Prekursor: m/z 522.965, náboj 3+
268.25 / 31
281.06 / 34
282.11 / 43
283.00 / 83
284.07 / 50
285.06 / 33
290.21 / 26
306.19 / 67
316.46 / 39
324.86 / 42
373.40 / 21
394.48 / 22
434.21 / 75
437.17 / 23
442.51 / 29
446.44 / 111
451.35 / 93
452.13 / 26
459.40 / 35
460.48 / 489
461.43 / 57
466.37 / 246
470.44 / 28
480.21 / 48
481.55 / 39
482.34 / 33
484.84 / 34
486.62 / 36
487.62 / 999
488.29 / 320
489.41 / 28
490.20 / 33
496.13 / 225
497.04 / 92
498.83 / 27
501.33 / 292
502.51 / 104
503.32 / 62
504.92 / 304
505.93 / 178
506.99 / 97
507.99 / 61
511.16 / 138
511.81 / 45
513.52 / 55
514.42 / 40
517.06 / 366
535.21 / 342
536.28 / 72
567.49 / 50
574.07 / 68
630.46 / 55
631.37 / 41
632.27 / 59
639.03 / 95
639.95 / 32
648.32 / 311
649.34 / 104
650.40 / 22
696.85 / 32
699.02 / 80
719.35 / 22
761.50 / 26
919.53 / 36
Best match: GIHKPVSSIITQMR (confidence 99%)
Modifications: none
Chemical formula: C68H119N21O19S
Calculated mass: 1565.8712 Da
Matched intensity: 30%
Observed mass: 1565.873 Da
Order not fixed by the main ion series: G1-I2, H3-V6, M13-R14
Ions assigned: {"306.19": "y2", "434.21": "y3", "451.35": "b9-H2O++", "460.48": "b9++", "466.37": "y12+++", "535.21": "y4", "536.28": "y4 isotope", "632.27": "b6", "648.32": "y5", "649.34": "y5 isotope", "699.02": "y12++", "719.35": "b7", "761.50": "y6", "919.53": "b9"}

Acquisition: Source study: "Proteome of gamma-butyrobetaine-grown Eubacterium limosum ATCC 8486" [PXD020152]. The origin of the sample is Eubacterium limosum. Recorded for this sample: strain: ATCC 8486; genome: CP019962.1; material: cells; treatment: gamma-butyrobetaine as growth substrate; dose: 50 mM; medium: defined anaerobic low salt medium. Cleavage enzyme: trypsin. The measurements were made on Orbitrap Fusion. Low-resolution MS/MS; allow 0.5 m/z on fragment masses.